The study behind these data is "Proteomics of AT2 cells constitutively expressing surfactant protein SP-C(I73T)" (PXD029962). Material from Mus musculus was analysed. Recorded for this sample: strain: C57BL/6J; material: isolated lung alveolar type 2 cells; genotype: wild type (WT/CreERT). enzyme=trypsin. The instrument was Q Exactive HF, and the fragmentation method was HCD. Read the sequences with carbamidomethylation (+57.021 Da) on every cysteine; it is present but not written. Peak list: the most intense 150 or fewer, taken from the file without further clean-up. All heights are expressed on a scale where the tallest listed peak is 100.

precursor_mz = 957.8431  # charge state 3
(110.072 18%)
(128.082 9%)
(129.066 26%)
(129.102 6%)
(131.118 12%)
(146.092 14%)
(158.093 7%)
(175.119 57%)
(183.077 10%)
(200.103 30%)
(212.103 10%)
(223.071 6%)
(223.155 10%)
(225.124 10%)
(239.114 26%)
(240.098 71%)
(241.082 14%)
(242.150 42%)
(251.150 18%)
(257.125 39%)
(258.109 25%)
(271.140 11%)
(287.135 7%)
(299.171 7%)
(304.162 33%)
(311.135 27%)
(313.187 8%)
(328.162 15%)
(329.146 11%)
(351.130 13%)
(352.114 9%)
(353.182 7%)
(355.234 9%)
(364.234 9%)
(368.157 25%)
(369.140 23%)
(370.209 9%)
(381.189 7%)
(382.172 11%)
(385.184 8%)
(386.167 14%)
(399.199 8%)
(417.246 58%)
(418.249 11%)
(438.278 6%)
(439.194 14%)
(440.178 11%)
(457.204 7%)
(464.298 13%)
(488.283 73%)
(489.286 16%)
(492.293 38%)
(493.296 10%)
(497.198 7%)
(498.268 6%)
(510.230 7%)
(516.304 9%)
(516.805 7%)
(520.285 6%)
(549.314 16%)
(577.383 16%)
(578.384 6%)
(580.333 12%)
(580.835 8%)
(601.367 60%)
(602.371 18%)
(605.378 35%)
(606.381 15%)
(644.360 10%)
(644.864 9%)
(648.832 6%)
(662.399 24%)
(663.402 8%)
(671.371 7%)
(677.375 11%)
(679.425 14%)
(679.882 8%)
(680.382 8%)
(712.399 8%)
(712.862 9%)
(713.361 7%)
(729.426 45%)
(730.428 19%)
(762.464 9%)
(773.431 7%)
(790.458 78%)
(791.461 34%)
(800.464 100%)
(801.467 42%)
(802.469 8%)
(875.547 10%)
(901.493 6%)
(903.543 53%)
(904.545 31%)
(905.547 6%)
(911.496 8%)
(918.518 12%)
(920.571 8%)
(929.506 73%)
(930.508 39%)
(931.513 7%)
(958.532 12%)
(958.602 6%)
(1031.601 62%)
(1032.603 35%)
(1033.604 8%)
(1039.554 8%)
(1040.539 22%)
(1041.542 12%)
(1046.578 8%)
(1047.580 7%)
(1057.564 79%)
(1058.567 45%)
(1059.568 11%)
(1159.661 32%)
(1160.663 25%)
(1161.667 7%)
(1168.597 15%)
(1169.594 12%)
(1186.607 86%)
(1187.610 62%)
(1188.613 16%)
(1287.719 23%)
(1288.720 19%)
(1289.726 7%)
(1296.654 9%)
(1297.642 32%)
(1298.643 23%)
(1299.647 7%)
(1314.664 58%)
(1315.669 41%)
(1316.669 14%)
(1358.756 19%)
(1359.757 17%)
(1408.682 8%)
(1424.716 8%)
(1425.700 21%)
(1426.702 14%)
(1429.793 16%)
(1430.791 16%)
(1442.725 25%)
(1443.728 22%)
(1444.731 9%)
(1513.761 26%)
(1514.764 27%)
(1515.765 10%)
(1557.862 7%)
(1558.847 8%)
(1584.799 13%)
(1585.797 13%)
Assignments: 175.119 is y1; 304.162 is y2; 417.246 is y3; 488.283 is y4; 601.367 is y5; 729.426 is y6; 800.464 is y7; 929.506 is y8; 1057.564 is y9; 1186.607 is y10; 1314.664 is y11; 1442.725 is y12; 1513.761 is y13; 1584.799 is y14; 242.150 is b2; 355.234 is b3; 492.293 is b4; 605.378 is b5; 662.399 is b6; 790.458 is b7; 903.543 is b8; 1031.601 is b9; 516.304 is b9^2; 1159.661 is b10; 580.333 is b10^2; 1287.719 is b11; 644.360 is b11^2; 1358.756 is b12; 679.882 is b12^2; 1429.793 is b13; 1557.862 is b14; 158.093 is y1-NH3; 287.135 is y2-NH3; 712.399 is y6-NH3; 911.496 is y8-H2O; 1039.554 is y9-H2O; 1040.539 is y9-NH3; 520.285 is y9-H2O^2; 1168.597 is y10-H2O; 1296.654 is y11-H2O; 1297.642 is y11-NH3; 648.832 is y11-H2O^2; 1424.716 is y12-H2O; 1425.700 is y12-NH3; 712.862 is y12-H2O^2; 225.124 is b2-NH3; 773.431 is b7-NH3; 671.371 is b12-NH3^2; 464.298 is a4; 577.383 is a5; 762.464 is a7; 875.547 is a8; 200.103 is internal QA; 223.155 is internal LH-CO; 240.098 is internal QE-H2O; 251.150 is internal LH; 257.125 is internal QQ; 258.109 is internal QE; 271.140 is internal QAA; 299.171 is internal LGQ; 311.135 is internal QEA-H2O; 313.187 is internal AQL; 328.162 is internal QQA; 329.146 is internal QEA; 364.234 is internal LHL; 368.157 is internal QQE-H2O; 370.209 is internal QLQ; 385.184 is internal QQQ; 386.167 is internal QQE; 399.199 is internal QQAA; 457.204 is internal AQQE; 498.268 is internal QLQQ; 110.072 is immonium H; 418.249 is y3+i; 489.286 is y4+i; 493.296 is b4+i; 516.805 is b9^2+i; 578.384 is a5+i; 580.835 is b10^2+i; 602.371 is y5+i; 606.381 is b5+i; 644.864 is b11^2+i; 663.402 is b6+i; 680.382 is b12^2+i; 713.361 is y12-H2O^2+i; 730.428 is y6+i; 791.461 is b7+i; 801.467 is y7+i; 802.469 is y7+2i; 904.545 is b8+i; 905.547 is b8+2i; 930.508 is y8+i; 931.513 is y8+2i; 1032.603 is b9+i; 1033.604 is b9+2i; 1041.542 is y9-NH3+i; 1058.567 is y9+i; 1059.568 is y9+2i; 1160.663 is b10+i; 1161.667 is b10+2i; 1169.594 is y10-H2O+i; 1187.610 is y10+i; 1188.613 is y10+2i; 1288.720 is b11+i; 1289.726 is b11+2i; 1298.643 is y11-NH3+i; 1299.647 is y11-NH3+2i; 1315.669 is y11+i; 1316.669 is y11+2i; 1359.757 is b12+i; 1426.702 is y12-NH3+i; 1430.791 is b13+i; 1443.728 is y12+i; 1444.731 is y12+2i; 1514.764 is y13+i; 1515.765 is y13+2i; 1585.797 is y14+i
Top hit: LQLHLGQLQQQAAQQEQEAQLALER (0.99)
Formula: C122H203N39O41
Theoretical neutral mass: 2870.4999 Da
Precursor mass error: +2.6 ppm
Explained intensity: 88%
Cleavages seen: 23 of 24
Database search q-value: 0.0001
Source protein: Ciliary rootlet coiled-coil protein 2 (Crocc2, F6XLV1)
Neutral mass: 2870.507 Da